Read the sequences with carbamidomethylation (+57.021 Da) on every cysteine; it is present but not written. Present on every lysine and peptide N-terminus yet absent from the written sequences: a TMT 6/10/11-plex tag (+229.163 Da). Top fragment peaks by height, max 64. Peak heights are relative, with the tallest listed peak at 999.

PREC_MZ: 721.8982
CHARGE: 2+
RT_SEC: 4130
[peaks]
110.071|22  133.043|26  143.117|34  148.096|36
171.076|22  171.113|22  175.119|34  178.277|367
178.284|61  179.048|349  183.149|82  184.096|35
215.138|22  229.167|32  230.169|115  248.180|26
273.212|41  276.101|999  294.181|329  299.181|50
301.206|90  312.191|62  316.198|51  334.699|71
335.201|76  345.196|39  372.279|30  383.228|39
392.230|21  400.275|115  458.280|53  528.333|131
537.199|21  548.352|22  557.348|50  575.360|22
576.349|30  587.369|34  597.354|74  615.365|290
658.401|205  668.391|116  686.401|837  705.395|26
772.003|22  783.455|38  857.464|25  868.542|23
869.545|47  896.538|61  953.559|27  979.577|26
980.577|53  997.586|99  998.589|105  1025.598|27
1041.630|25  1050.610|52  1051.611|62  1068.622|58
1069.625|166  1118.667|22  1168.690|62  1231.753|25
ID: AVQSAPITAVPC - 99%
Formula: C60[13C]4H108N15[15N]O19S | Theoretical neutral mass: 1441.7802 Da | Explained intensity: 69% | Observed mass: 1441.782 Da | Specificity: one end was not made by the enzyme
Identified fragments: y1 179.048, y2 276.101, b1 301.206, b2 400.275, b3 528.333, b4 615.365, b5 686.401, b6 783.455, b7 896.538, b8 997.586, b9 1068.622, b4-H2O 597.354, b5-H2O 668.391, b8-H2O 979.577, b9-H2O 1050.610, a1 273.212, a2 372.279, a4 587.369, a7 868.542, AV-CO internal 143.117, AV internal 171.113, IT internal 215.138, PIT-H2O internal 294.181, PIT internal 312.191, APIT internal 383.228, immonium C(cam) 133.043, intact tag 230.169, b8+i 998.589, b9-H2O+i 1051.611

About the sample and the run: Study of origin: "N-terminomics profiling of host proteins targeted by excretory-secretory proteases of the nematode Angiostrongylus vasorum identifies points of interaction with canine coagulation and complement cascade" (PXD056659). Species listed for the study: Canis lupus familiaris and Angiostrongylus vasorum. Conditions of this sample: material: serum; health: healthy; tmt channels: Angiostrongylus vasorum ESP-treated and PBS control, 5 dogs each; extract: post-polymer N-terminal peptides (TAILS). Digested with trypsin. Data were collected with HCD fragmentation on Orbitrap Fusion Lumos.